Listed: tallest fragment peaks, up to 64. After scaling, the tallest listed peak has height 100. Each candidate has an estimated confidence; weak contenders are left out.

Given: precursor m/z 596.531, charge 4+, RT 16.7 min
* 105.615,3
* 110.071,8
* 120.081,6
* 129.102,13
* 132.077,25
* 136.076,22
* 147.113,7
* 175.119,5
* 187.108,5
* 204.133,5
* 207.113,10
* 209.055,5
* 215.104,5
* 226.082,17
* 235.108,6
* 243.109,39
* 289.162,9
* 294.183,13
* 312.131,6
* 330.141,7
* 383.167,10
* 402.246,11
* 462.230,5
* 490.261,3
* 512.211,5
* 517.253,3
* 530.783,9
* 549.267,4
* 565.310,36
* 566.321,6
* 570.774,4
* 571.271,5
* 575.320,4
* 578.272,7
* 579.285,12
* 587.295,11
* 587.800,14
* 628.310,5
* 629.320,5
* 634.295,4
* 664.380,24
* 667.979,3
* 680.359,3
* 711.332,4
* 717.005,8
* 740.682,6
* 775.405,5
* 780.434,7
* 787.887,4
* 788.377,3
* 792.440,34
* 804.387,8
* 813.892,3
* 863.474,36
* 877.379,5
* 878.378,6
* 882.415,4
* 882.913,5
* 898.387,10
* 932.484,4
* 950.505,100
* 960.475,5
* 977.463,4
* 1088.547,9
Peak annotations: 136.076 = immonium Y, 207.113 = a2+, 110.071 = immonium H, 717.005 = y19+++, 804.387 = y7+, 120.081 = immonium F, 740.682 = y20+++, 235.108 = b2+, 960.475 = y9+, 462.230 = y4+, 882.913 = y16++ isotope, 175.119 = y1+, 575.320 = y5+, 882.415 = y16++, 549.267 = y10++, 634.295 = y17+++, 813.892 = y15++, 667.979 = y18+++
Top candidate: YAFTHHGHTFSHGVNDLEGTR
P(correct): 0.99
Modifications: none | Formula: C105H147N33O32 | Calculated mass: 2382.0890 Da | Bonds covered: 12 of 20 | Organism: Cellulophaga lytica
Likely co-fragmented peptide: NQSAQVYLNR (2+), giving 243.109 = b2+, 289.162 = y2+, 330.141 = b3+, 402.246 = y3+, 565.310 = y4+, 664.380 = y5+, 792.440 = y6+, 863.474 = y7+, 950.505 = y8+

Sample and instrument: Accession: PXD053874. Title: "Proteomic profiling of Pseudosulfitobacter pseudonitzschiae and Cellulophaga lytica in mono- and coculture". Species in the dataset: Cellulophaga lytica and Pseudosulfitobacter pseudonitzschiae. Proteolysis was carried out with trypsin. The mass spectrometer used was Orbitrap Exploris 480, with HCD as the fragmentation method.